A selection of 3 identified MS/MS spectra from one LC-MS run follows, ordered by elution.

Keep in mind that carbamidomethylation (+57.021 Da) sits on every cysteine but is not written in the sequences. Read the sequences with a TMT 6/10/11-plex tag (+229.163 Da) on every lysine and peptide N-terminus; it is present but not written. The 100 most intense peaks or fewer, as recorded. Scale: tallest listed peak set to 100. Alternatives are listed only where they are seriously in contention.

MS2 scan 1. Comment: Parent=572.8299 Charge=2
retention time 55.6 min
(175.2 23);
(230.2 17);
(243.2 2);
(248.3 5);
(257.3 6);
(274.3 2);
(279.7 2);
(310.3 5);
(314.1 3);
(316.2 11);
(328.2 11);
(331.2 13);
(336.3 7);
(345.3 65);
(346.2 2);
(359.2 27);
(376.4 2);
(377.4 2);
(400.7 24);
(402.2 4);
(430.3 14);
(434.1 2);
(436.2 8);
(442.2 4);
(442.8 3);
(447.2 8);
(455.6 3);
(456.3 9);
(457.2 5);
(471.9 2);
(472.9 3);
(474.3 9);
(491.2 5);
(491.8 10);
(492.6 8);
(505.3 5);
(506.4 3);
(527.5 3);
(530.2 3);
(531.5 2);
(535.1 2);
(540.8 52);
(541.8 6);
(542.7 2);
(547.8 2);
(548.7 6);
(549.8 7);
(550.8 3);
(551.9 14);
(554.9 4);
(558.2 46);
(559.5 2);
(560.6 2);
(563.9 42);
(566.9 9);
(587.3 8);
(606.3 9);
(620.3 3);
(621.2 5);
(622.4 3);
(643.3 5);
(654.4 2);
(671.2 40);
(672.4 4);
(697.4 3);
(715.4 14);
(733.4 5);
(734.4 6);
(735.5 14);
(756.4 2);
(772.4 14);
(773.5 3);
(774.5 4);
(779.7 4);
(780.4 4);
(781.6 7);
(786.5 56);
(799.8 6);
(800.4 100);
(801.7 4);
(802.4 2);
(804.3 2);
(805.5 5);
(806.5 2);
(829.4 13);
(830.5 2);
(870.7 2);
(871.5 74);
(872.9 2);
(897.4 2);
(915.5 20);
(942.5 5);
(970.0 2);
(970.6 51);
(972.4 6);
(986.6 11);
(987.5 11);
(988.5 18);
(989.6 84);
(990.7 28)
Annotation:
m/z 175.2: y1
m/z 274.3: y2
m/z 345.3: y3
m/z 474.3: y4
m/z 587.3: y5
m/z 715.4: y6
m/z 786.5: y7
m/z 359.2: b1
m/z 430.3: b2
m/z 558.2: b3
m/z 800.4: b5
m/z 871.5: b6
m/z 970.6: b7
m/z 257.3: y2-NH3
m/z 328.2: y3-NH3
m/z 456.3: y4-H2O
m/z 697.4: y6-H2O
m/z 331.2: a1
m/z 402.2: a2
m/z 563.9: prec-H2O²⁺
Potential peptides:
1. EAQIEAVR, firm

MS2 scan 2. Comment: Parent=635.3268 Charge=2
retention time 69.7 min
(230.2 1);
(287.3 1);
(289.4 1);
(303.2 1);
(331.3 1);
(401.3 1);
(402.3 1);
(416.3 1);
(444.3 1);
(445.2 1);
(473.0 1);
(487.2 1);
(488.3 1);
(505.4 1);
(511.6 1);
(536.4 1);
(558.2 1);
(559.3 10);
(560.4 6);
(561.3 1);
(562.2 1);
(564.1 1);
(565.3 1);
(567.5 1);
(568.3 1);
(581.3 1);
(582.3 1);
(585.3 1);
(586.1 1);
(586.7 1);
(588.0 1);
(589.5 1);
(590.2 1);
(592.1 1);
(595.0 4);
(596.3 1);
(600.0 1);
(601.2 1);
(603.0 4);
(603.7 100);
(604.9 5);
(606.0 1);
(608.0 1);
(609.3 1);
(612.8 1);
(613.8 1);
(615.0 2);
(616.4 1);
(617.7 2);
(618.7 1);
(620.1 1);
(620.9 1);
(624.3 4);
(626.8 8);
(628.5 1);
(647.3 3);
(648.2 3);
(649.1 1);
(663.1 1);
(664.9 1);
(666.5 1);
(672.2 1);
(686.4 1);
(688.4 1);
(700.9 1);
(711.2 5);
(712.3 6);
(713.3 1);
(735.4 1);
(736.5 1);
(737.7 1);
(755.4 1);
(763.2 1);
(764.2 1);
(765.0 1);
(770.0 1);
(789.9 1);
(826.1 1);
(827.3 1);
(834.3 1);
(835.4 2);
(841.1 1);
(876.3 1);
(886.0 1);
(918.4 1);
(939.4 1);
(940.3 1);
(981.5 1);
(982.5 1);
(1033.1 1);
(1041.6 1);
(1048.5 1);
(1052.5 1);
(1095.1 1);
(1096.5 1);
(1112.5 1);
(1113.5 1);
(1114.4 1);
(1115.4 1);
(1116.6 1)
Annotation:
m/z 711.2: y6
m/z 559.3: b3
Potential peptides:
1. TIDGFAM(ox)NR, good

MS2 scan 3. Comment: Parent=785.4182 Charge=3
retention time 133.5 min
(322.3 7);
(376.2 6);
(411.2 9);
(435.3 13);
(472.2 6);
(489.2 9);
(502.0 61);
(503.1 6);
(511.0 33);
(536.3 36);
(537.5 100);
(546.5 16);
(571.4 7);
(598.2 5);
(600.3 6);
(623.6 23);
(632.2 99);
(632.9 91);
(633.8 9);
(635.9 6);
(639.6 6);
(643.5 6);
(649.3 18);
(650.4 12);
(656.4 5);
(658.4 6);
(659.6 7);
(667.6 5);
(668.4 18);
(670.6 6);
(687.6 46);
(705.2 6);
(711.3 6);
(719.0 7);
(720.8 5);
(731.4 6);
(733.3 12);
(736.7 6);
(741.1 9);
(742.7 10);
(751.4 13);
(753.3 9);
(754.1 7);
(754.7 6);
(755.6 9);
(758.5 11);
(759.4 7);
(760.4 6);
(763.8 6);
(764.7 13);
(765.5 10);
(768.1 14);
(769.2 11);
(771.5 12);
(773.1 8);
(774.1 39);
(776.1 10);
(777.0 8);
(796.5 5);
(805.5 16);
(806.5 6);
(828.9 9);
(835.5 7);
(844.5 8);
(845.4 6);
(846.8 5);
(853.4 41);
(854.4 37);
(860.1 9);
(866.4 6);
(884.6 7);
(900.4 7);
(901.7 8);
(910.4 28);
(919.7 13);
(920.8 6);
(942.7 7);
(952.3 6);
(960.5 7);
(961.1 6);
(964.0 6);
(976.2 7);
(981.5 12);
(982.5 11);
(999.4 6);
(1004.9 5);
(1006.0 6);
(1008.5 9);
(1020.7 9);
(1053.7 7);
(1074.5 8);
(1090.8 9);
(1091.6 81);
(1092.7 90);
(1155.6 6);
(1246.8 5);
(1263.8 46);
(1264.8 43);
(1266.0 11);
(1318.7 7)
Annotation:
m/z 435.3: y3
m/z 536.3: y4
m/z 649.3: y5
m/z 796.5: y6
m/z 853.4: y7
m/z 981.5: y8
m/z 1263.8: y11
m/z 632.2: y11²⁺
m/z 571.4: b3
m/z 658.4: b4
m/z 805.5: b5
m/z 1020.7: b7
m/z 511.0: b7²⁺
m/z 1091.6: b8
m/z 687.6: b11²⁺
m/z 751.4: b12²⁺
m/z 910.4: b15²⁺
m/z 960.5: b16²⁺
m/z 1090.8: b18²⁺
m/z 835.5: y7-H2O
m/z 1074.5: b8-NH3
m/z 806.5: b5 13C
m/z 1264.8: y11 13C
Potential peptides:
1. VIESFNTAPNAQGFLTLM(ox)R, firm

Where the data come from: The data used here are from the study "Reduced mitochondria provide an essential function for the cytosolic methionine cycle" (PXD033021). The sample under study is from Paratrimastix pyriformis. Conditions of this sample: material: cells; tmt channels: differential centrifugation subcellular fractions (LOPIT). The sample was digested using trypsin. Run on Orbitrap Fusion, fragmented with CID. MS2 resolution: low (0.5 m/z tolerance).